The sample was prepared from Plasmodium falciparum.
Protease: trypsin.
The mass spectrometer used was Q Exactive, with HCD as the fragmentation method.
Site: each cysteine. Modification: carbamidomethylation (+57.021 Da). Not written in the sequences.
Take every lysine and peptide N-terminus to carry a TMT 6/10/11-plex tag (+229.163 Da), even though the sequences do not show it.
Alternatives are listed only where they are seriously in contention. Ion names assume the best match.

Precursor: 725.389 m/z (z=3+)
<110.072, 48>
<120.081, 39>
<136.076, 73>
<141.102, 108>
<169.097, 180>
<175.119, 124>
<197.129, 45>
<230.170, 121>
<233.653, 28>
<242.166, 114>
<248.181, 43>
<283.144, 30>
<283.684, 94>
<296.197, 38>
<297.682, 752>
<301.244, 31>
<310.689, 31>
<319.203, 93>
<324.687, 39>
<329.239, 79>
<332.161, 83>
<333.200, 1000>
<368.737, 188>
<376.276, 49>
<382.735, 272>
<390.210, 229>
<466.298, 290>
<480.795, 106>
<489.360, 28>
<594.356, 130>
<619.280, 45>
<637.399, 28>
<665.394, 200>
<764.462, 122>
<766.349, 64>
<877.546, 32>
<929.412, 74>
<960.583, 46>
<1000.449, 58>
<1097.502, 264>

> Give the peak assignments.
175.119  y1 +R
390.210  y3 +SQ
619.280  y5 +ND
766.349  y6 +F
929.412  y7 +Y
1000.449  y8 +A
1097.502  y9 +P
329.239  b1 +V
466.298  b2 +H
233.653  b2^2
594.356  b3 +Q
297.682  b3^2
665.394  b4 +A
333.200  b4^2
764.462  b5 +V
382.735  b5^2
877.546  b6 +I
324.687  b4-NH3^2
960.583  b7-H2O
480.795  b7-H2O^2
301.244  a1
637.399  a4
141.102  PA-CO internal
169.097  PA internal
197.129  VP internal
332.161  PAY internal
110.072  Imm-H
120.081  Imm-F
136.076  Imm-Y
230.170  whole tag

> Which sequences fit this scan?
VHQAVITVPAYFNDSQR
Confidence: 0.99
Alternative assignments: none

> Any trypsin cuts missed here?
It has none.

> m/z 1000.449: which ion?
The peak at m/z 1000.449 comes from y8, that is, the last 8 residues (AYFNDSQR), charge 1+.

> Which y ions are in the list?
y1, y3, y5, y6, y7, y8 and y9.

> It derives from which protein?
Heat shock protein hsp70 homologue Pfhsp70-3 (pfhsp70-3, Q9GUX1), residues 159 to 175.